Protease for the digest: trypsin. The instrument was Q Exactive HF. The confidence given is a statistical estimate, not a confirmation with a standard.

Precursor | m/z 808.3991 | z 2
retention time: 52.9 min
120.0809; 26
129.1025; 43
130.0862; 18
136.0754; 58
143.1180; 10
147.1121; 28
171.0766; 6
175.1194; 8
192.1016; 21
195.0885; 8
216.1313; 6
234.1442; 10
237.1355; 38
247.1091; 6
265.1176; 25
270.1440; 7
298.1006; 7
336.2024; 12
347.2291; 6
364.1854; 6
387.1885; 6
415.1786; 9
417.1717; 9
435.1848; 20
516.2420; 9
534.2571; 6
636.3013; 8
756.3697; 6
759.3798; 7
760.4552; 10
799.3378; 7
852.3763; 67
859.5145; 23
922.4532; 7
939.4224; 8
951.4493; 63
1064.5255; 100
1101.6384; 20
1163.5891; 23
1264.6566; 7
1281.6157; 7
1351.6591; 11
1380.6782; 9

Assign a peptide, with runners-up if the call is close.
YTSTVLVSEC(+57.02)ELSK
How sure: 99%

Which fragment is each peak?
129.1025: y1-H2O, 130.0862: y1-NH3, 136.0754: imm(Y), 147.1121: y1, 216.1313: y2-H2O, 234.1442: y2, 247.1091: b2-H2O, 265.1176: b2, 347.2291: y3, 435.1848: b4-H2O, 534.2571: b5-H2O, 636.3013: y5, 852.3763: y7, 951.4493: y8, 1064.5255: y9, 1163.5891: y10, 1264.6566: y11, 1351.6591: y12

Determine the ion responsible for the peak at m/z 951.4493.
m/z 951.4493 is due to y8, that is, the last 8 residues (VSECELSK), charge 1+.

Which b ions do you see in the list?
b2.

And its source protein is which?
FGFR1 oncogene partner (FOP) N-terminal dimerisation domain-containing protein (100119814, A0A7M7GDM1), residues 72 to 85.